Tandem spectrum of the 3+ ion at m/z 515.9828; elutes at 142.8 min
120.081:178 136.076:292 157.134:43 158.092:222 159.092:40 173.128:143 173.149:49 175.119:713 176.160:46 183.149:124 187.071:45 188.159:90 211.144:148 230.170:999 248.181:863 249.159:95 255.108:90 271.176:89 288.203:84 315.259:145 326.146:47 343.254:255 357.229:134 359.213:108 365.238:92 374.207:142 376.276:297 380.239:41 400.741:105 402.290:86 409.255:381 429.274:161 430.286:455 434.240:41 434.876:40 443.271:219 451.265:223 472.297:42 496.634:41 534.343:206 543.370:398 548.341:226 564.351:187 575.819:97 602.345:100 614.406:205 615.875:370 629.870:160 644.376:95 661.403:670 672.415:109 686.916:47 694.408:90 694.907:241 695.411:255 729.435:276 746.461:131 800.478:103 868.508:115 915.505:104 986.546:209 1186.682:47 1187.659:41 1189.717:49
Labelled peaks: 175.119 [y1], 288.203 [y2], 451.265 [y3], 564.351 [y4], 661.403 [y5], 409.255 [y6++], 602.345 [y10++], 343.254 [b1], 430.286 [b2], 543.370 [b3], 614.406 [b4], 729.435 [b5], 443.271 [b6++], 548.341 [b8++], 629.870 [b9++], 158.092 [y1-NH3], 271.176 [y2-NH3], 434.240 [y3-NH3], 644.376 [y5-NH3], 800.478 [y6-NH3], 400.741 [y6-NH3++], 915.505 [y7-NH3], 986.546 [y8-NH3], 868.508 [b6-NH3], 315.259 [a1], 402.290 [a2], 183.149 [internal-PL-CO], 187.071 [internal-AD], 211.144 [internal-PL], 374.207 [internal-PLY], 136.076 [Y immonium], 230.170 [cleaved tag]
Call: (tmt)-LSIADRPLYLR [confident, 99%]
Mods: a TMT 6/10/11-plex tag on the N-terminus
Intensity explained: 64%
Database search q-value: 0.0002
From protein: Ras association domain-containing protein 5 (RASSF5, Q8WWW0)
Position in protein: 335-345
Organism: Homo sapiens
Observed mass: 1544.927 Da
Order taken from the database: none

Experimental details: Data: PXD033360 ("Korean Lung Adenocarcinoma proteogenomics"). Taxonomy: Homo sapiens. The sample: material: lung tissue; clinical group: never-smoker lung adenocarcinoma without EGFR or ALK alteration; extract: tryptic peptides, high-pH reversed-phase fraction, global proteome; fraction: 17. Protease: trypsin. Note that the data were acquired on Q Exactive with HCD fragmentation.